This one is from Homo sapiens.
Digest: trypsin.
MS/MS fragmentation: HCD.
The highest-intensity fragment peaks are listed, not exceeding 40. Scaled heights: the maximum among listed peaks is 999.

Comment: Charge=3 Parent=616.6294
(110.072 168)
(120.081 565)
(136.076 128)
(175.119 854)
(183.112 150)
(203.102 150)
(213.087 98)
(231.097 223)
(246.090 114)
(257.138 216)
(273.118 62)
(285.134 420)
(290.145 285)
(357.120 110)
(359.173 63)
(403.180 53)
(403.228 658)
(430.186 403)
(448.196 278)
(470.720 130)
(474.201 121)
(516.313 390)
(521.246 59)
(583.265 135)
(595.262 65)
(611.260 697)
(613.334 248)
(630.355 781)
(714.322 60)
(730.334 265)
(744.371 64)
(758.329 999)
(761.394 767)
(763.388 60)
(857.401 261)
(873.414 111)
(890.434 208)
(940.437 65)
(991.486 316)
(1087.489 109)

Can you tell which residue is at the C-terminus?
The residue is arginine (R).

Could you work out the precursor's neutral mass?
1846.866 Da, the result of (m/z minus 1.00728) times 3.

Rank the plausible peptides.
HFYYFVTEMNLIDR (confidence 99%)

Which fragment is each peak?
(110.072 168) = immonium H
(120.081 565) = immonium F
(136.076 128) = immonium Y
(175.119 854) = y1
(183.112 150) = ?
(203.102 150) = internal TE-CO
(213.087 98) = internal TE-H2O
(231.097 223) = internal TE
(246.090 114) = internal MN
(257.138 216) = a2
(273.118 62) = y2-NH3
(285.134 420) = b2
(290.145 285) = y2
(357.120 110) = ?
(359.173 63) = internal MNL
(403.180 53) = ?
(403.228 658) = y3
(430.186 403) = b3-H2O
(448.196 278) = b3
(470.720 130) = b7-H2O²⁺
(474.201 121) = internal FYY
(516.313 390) = y4
(521.246 59) = ?
(583.265 135) = a4
(595.262 65) = ?
(611.260 697) = b4
(613.334 248) = y5-NH3
(630.355 781) = y5
(714.322 60) = b11-H2O²⁺
(730.334 265) = a5
(744.371 64) = y6-NH3
(758.329 999) = b5
(761.394 767) = y6
(763.388 60) = ?
(857.401 261) = b6
(873.414 111) = y7-NH3
(890.434 208) = y7
(940.437 65) = b7-H2O
(991.486 316) = y8
(1087.489 109) = b8

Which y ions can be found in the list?
y1, y2, y3, y4, y5, y6, y7 and y8.

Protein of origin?
MOB kinase activator 3B (MOB3B, Q86TA1), residues 188 to 201.

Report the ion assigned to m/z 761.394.
That's y6 at m/z 761.394, in other words the last 6 residues (MNLIDR), charge 1+.